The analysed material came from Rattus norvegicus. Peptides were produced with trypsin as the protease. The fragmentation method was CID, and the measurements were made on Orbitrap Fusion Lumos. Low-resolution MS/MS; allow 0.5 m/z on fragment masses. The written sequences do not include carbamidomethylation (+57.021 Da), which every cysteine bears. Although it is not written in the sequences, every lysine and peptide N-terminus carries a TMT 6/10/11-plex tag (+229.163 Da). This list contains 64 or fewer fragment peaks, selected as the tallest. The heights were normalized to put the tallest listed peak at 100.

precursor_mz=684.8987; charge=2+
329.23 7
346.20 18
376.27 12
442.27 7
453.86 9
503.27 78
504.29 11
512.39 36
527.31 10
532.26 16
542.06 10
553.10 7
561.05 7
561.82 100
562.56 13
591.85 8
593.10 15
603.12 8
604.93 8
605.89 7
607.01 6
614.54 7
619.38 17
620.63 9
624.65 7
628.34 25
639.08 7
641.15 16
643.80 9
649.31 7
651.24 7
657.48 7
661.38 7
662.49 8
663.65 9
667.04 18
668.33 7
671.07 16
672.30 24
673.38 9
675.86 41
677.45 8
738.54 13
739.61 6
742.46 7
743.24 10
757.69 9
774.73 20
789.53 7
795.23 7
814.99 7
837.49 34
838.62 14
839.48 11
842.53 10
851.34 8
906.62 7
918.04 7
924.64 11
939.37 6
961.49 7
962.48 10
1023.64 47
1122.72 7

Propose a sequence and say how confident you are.
VPTPNVSVVDL, probability 0.99

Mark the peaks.
329.23: b1
346.20: y3
527.31: b3
532.26: y5
675.86: precursor-H2O^2+
738.54: b5
739.61: b5 13C
837.49: b6
838.62: b6 13C
842.53: y8
906.62: b7-H2O
924.64: b7
1023.64: b8
1122.72: b9